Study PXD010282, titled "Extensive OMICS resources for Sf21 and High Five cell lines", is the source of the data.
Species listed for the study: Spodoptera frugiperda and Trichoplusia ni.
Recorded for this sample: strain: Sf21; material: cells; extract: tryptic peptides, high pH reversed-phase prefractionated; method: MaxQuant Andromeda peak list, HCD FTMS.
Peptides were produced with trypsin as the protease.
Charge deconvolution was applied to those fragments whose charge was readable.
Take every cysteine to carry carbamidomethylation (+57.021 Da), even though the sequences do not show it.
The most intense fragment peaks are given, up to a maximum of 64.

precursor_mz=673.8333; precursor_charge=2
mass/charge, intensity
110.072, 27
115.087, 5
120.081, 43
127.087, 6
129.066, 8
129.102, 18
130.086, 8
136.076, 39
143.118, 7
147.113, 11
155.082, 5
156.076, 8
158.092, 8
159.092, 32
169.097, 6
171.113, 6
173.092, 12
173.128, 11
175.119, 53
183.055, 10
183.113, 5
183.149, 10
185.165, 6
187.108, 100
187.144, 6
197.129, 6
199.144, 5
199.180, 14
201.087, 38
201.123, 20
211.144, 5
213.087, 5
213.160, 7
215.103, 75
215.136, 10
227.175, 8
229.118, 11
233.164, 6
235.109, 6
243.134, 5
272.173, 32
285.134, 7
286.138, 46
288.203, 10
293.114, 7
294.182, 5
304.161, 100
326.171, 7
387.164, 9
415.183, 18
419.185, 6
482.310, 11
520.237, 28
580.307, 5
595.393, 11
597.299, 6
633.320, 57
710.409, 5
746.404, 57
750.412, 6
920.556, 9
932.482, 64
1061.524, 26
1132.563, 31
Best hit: DVAEWLLTDER
Confidence: confident
Modified residues: none
Molecular formula: C59H91N15O21
Monoisotopic mass: 1345.6514 Da
Precursor mass error: +0.5 ppm
Share of listed intensity explained: 65%
Backbone bonds with an ion: 9 of 10
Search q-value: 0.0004
Measured neutral mass: 1345.652 Da
Matched peaks: 175.119: y(1), 304.161: y(2), 419.185: y(3), 520.237: y(4), 633.320: y(5), 746.404: y(6), 932.482: y(7), 1061.524: y(8), 1132.563: y(9), 215.103: b(2), 286.138: b(3), 415.183: b(4), 158.092: y(1)-NH3, 187.108: a(2), 143.118: internal-VA-CO, 171.113: internal-VA, 173.092: internal-AE-CO, 199.180: internal-LL-CO, 201.087: internal-AE, 227.175: internal-LL, 387.164: internal-AEW, 159.092: Imm-W